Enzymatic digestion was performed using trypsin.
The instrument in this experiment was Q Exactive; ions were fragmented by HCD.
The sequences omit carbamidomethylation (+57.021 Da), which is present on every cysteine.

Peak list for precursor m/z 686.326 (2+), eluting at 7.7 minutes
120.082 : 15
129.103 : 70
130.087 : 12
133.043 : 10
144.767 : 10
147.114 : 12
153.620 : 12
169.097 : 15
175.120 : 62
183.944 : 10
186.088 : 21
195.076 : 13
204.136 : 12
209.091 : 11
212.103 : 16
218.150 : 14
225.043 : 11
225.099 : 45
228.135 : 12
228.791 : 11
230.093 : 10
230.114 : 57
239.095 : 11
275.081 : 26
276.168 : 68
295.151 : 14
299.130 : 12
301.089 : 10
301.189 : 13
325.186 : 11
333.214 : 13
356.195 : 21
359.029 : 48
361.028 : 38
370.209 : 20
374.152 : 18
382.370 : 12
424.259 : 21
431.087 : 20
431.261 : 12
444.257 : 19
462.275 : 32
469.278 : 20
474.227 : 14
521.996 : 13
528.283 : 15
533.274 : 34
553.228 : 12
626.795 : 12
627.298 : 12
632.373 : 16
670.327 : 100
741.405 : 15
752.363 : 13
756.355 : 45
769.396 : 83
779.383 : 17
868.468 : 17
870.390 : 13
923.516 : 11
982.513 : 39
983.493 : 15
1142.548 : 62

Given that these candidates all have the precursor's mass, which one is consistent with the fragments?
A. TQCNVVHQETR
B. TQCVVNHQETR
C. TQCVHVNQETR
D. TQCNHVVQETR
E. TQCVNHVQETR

Answer: A
Ion matches (b and y): 9 for A, 7 for B, 6 for C, 7 for D and 7 for E.

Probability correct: 99%
Ion assignments: 670.327: y5 | 769.396: y6 | 276.168: y2 | 175.120: y1 | 1142.548: y9 | 230.114: b2 | 982.513: y8 | 533.274: y4 | 374.152: internal CNV | 868.468: y7 | 212.103: b2-18 | 752.363: y6-17 | 627.298: y10-17^2+ | 626.795: y10-18^2+ | 133.043: Imm-C(cam)